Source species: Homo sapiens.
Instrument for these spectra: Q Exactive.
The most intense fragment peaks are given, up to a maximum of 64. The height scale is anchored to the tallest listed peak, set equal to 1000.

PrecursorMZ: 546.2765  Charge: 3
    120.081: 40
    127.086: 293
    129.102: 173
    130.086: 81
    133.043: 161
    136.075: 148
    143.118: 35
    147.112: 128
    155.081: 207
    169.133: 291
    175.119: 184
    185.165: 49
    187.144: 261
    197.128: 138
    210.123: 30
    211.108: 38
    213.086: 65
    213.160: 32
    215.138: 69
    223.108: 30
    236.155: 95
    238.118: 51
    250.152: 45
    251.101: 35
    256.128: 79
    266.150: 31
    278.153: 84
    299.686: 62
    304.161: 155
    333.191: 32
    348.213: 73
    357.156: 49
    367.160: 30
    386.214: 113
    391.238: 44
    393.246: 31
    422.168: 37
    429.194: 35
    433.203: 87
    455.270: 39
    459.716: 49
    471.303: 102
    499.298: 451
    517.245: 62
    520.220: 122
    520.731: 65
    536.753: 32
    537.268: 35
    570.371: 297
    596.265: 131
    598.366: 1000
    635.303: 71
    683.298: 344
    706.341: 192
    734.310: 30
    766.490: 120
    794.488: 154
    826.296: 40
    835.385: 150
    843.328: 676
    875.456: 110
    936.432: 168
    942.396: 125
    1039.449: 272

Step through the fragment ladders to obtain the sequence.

The precursor at m/z 546.2765 with charge 3+ has a neutral mass of 1635.808 Da.

Take water plus a proton (19.018) as the start and read the y series from the C-terminus:
y1 175.119: +156.101 = R
y2 304.161: +129.042 = E
y3 433.203: +129.042 = E
y4 596.265: +163.062 = Y
y5 683.298: +87.033 = S
y6 843.328: +160.030 = C(+57.02)
y7 942.396: +99.068 = V
y8 1039.449: +97.053 = P
Interval from the last y ion to the full peptide (MH+): 597.37 = an unread stretch

b series, N-terminal residue first, counted from a proton (1.007):
b 386.214: +385.207 = an unread stretch
b 499.298: +113.084 = L/I
b 598.366: +99.068 = V
b 794.488: +196.122 = a gap (could be P + V, in either order)

Sequence with mass gaps: <385.207>LVPVC(cam)SYEER. Read L as L or I.

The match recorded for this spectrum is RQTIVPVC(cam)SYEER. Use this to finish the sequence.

385.207: RQT, 385.207 by calculation
Peptide mass: 1635.804 Da (calculated).

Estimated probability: 0.99
Fragment annotation:
- 133.043: Imm-C(cam)
- 136.075: Imm-Y
- 169.133: internal-VP-28
- 175.119: y1
- 185.165: internal-IV-28
- 187.144: internal-TI-28
- 197.128: internal-VP
- 213.160: internal-IV
- 215.138: internal-TI
- 223.108: internal-SY-28
- 250.152: b4^2
- 251.101: internal-SY
- 299.686: b5^2
- 304.161: y2
- 348.213: b6^2
- 357.156: internal-PVC(cam)
- 386.214: b3
- 422.168: y6^2
- 433.203: y3
- 471.303: a4
- 499.298: b4
- 570.371: a5
- 596.265: y4
- 598.366: b5
- 683.298: y5
- 766.490: a7
- 794.488: b7
- 826.296: y6-17
- 843.328: y6
- 942.396: y7
- 1039.449: y8